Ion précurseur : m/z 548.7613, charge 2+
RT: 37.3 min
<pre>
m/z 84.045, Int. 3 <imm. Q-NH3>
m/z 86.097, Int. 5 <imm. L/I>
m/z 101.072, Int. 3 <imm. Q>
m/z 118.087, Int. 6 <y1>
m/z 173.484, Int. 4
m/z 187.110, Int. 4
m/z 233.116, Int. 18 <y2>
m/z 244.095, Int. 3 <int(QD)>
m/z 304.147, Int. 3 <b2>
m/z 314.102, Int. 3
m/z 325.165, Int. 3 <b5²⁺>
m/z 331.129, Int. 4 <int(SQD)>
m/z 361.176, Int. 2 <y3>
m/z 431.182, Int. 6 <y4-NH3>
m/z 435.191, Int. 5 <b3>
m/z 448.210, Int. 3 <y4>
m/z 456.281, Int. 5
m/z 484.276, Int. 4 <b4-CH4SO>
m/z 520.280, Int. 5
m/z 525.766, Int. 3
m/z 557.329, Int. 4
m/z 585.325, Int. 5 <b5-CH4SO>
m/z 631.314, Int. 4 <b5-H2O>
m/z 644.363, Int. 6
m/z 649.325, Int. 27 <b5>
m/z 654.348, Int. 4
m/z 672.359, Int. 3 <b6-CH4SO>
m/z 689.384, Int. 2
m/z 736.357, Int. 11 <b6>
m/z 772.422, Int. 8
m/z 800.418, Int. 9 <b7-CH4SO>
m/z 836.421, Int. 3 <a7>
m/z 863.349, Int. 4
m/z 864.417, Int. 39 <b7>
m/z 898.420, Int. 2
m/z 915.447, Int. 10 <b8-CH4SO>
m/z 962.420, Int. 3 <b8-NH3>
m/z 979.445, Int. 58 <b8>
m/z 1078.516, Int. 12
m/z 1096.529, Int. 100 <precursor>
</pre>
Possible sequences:
  RM(+15.99)MITSQDV (strong, 90%)
  RMM(+15.99)ITSQDV (very weak, 10%)
Too few site-determining ions to place the modification firmly.
PTMs: oxidation on M2
Calculated mass: 1095.5053 Da
Error: +2.5 ppm
Explained intensity: 84%
Cleavages seen: 6 of 8
From protein: Cytochrome c oxidase subunit 2 (MT-CO2, P00403)
Position in protein: 151-159
Taxon: Homo sapiens
Neutral mass: 1095.508 Da

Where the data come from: Biological source: Homo sapiens. Sample conditions: run type: fraction series; strain: SK-N-MC expressing HLA-A*02:01; material: cells; health: Ewing sarcoma; treatment: untreated; extract: HLA class I peptides (bb7.2 immunoprecipitation); fraction: 7. The peptides were analyzed without enzymatic digestion. Spectra were acquired on Orbitrap Fusion.